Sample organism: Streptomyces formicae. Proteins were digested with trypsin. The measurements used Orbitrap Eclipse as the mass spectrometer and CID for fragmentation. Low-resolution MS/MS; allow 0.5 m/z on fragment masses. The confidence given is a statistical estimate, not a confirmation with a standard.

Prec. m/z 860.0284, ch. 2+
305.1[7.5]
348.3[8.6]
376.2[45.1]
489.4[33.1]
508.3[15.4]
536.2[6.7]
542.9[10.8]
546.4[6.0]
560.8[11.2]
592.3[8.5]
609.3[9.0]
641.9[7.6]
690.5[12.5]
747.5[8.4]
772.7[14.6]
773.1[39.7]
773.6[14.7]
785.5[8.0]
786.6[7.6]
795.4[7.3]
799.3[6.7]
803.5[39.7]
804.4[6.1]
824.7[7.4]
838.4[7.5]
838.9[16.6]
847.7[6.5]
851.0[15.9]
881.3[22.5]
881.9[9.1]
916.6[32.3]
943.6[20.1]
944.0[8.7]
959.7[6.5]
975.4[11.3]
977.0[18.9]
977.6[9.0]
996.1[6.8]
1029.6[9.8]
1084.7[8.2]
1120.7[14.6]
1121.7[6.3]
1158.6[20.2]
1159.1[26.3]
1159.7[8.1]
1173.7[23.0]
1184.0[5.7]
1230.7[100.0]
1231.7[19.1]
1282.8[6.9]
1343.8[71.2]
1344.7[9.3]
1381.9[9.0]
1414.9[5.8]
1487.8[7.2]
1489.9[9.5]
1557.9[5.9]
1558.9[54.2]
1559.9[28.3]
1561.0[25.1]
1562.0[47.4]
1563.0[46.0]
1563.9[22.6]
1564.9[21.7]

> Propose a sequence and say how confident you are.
{"[TMTpro]-AIGGSLPLAVVVYR": "very strong, 99%"}

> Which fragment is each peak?
536.2 y4+, 916.6 y8+, 1029.6 y9+, 1173.7 y11+, 1230.7 y12+, 1343.8 y13+, 376.2 b1+, 489.4 b2+, 546.4 b3+, 690.5 b5+, 803.5 b6+, 1084.7 b9+, 1282.8 b11+, 1381.9 b12+, 785.5 b6-H2O+, 348.3 a1+, 851.0 precursor-H2O++, 804.4 b6+ isotope, 1231.7 y12+ isotope, 1344.7 y13+ isotope